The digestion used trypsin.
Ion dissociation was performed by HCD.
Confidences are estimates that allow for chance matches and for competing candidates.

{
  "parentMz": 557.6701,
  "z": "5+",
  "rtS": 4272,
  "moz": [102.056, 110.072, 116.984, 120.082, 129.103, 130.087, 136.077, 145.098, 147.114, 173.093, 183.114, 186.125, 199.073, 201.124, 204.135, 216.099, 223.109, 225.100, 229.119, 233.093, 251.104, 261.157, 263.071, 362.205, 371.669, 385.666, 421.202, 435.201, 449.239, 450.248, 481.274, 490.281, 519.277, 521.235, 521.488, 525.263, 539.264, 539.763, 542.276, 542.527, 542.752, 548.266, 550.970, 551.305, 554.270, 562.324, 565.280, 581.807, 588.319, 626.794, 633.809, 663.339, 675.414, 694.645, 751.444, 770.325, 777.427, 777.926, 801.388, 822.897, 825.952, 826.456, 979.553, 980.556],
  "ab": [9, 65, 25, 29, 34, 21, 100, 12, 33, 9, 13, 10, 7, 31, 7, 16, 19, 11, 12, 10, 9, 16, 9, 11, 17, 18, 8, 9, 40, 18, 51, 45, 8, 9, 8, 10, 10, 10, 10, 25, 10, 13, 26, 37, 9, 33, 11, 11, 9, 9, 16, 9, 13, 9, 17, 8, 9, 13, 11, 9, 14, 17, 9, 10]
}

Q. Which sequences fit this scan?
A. YSAHSSHVTNVSFTHN[Deamidated]DSHLISTGGK
Match confidence: near certain, 99%

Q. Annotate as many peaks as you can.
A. H immonium (110.072), F immonium (120.082), y1-18 (129.103), y1-17 (130.087), Y immonium (136.077), y1 (147.114), y4-17(2+) (173.093), internal VT-18 (183.114), y2-18 (186.125), internal VT (201.124), y2 (204.135), internal TN (216.099), a2 (223.109), internal HS (225.100), b2-18 (233.093), b2 (251.104), y3 (261.157), y4 (362.205), b7(2+) (385.666), b8(2+) (435.201), y5 (449.239), y9(2+) (450.248), b10(2+) (542.752), prec-17(5+) (554.270), y6 (562.324), y11(2+) (565.280), b12-18(2+) (626.794), y12(2+) (633.809), y7 (675.414), b7 (770.325), y15(2+) (801.388)

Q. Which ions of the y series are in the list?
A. y1, y2, y3, y4, y5, y6, y7, y9, y11, y12 and y15.